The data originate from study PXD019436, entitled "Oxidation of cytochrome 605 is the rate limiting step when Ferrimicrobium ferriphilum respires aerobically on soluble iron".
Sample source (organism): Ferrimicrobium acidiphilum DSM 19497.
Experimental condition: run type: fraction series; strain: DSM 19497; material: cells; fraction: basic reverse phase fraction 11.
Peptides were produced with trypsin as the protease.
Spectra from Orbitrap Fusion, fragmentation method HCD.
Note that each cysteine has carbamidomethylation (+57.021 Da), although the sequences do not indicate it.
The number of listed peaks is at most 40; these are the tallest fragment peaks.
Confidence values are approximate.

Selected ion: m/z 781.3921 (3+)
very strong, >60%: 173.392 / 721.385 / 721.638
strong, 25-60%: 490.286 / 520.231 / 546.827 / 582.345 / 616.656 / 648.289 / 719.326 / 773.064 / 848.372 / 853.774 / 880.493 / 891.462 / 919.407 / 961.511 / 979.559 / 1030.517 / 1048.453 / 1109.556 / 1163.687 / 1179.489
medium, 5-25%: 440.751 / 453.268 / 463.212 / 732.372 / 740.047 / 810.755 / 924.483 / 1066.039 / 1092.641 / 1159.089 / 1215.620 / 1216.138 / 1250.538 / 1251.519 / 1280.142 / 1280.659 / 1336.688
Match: ERIPALAEVLAMEAEAQGGCAR
ID confidence: secure
Formula: C97H164N30O33S2 | Mass error: +1.1 ppm | Share of listed intensity explained: 40% | Backbone bonds with an ion: 11 of 21 | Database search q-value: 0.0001 | Source protein: 1,2-epoxyphenylacetyl-CoA isomerase (paaG1, A0A0D8FU83) | Position in protein: 225-246 | Protein's organism: Ferrimicrobium acidiphilum | Residues whose order the peaks leave open: E1-E8, G19-R22
Peak identities: y4+ (463.212); y5+ (520.231); y6+ (648.289); y7+ (719.326); y8+ (848.372); y9+ (919.407); y10+ (1048.453); y11+ (1179.489); y12+ (1250.538); b8+ (880.493); b8++ (440.751); b9+ (979.559); b9++ (490.286); b10+ (1092.641); b10++ (546.827); b11+ (1163.687); b11++ (582.345)